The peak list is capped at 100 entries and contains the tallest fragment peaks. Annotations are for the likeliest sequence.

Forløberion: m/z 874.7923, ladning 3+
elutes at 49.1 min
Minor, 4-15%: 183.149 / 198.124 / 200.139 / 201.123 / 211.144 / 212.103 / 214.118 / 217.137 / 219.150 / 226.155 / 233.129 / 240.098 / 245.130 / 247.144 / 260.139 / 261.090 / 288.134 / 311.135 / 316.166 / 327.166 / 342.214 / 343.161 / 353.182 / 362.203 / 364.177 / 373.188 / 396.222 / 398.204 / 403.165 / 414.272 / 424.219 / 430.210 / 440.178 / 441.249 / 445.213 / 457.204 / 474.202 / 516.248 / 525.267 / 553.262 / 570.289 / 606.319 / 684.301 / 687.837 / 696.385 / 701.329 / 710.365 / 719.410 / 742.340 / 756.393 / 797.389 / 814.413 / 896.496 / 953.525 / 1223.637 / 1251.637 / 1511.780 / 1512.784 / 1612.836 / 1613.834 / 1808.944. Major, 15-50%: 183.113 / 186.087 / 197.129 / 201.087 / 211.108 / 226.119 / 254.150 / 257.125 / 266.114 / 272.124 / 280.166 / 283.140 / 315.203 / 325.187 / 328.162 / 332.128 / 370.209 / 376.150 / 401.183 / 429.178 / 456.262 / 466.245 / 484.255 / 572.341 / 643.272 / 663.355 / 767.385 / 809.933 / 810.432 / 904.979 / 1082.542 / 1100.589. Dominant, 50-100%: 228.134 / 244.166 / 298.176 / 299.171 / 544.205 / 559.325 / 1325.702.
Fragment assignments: b2 228.134; y12 1325.702; y3-NH3 298.176; b3 299.171; y5 559.325; y2 244.166; y5++ 280.166; internal PV 197.129; internal PQ 226.119; y12++ 663.355; internal AE 201.087; internal AEM 332.128; internal NAA 257.125; internal VT-H2O 183.113; b2-NH3 211.108; internal PVTW 484.255; y16++ 904.979; y3 315.203; internal NA 186.087; y10 1100.589; internal NAAA 328.162; internal AAE 272.124; b4 370.209; b4-NH3 353.182; b7-NH3 684.301; internal VT 201.123; y9 953.525; internal TW 288.134; y6 696.385; internal TW-CO 260.139; internal AAEM 403.165; internal EM 261.090; b7 701.329; internal PFA 316.166; b6 570.289; y13++ 756.393; b6-NH3 553.262; y16 1808.944; internal IP 211.144; y2-H2O 226.155; internal MI 245.130; b5-NH3 424.219; internal AAAE 343.161; y13 iso1 1512.784; internal MI-CO 217.137; internal PQF 373.188; b8 814.413; b5 441.249; internal IP-CO 183.149; y13 1511.780; a2 200.139; internal AAA 214.118; internal PQ-CO 198.124; b8-NH3 797.389; y14 iso1 1613.834; y8 896.496; a4 342.214; y14 1612.836; internal PQFG 430.210; y11-NH3++ 606.319; internal AEMI 445.213
Hits:
1) LNAAAEMIPVTWPQFGSIHPFAPK | 99%
Formula: C124H184N30O31S
Monoisotopic mass: 2621.3465 Da
Precursor mass error: +3.3 ppm
Precursor neutral mass: 2621.355 Da

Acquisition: Sample: Vibrio anguillarum. The protease used was trypsin. Instrument and fragmentation method: Q Exactive, HCD.